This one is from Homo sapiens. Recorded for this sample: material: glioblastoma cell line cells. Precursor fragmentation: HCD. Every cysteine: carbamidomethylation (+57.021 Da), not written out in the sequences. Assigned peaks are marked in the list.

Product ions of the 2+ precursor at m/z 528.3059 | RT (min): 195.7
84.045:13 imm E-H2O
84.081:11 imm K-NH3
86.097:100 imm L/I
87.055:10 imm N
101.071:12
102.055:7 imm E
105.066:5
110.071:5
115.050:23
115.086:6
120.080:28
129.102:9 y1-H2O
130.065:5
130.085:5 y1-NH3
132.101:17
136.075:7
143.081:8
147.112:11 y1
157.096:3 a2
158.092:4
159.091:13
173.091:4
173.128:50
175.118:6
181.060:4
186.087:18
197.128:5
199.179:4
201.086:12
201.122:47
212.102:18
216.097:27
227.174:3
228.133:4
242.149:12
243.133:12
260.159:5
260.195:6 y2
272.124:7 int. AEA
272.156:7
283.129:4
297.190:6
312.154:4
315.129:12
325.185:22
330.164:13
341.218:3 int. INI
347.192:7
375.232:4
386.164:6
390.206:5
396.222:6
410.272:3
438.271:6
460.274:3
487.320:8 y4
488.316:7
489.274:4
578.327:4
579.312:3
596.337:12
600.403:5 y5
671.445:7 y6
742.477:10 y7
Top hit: (ac)-AAEAAINILK
Est. probability: 99%
Calculated mass: 1054.6023 Da | Share of listed intensity explained: 30% | Cleavages seen: 6 of 9 | From protein: Interferon-inducible double-stranded RNA-dependent protein kinase activator A (PRKRA, O75569)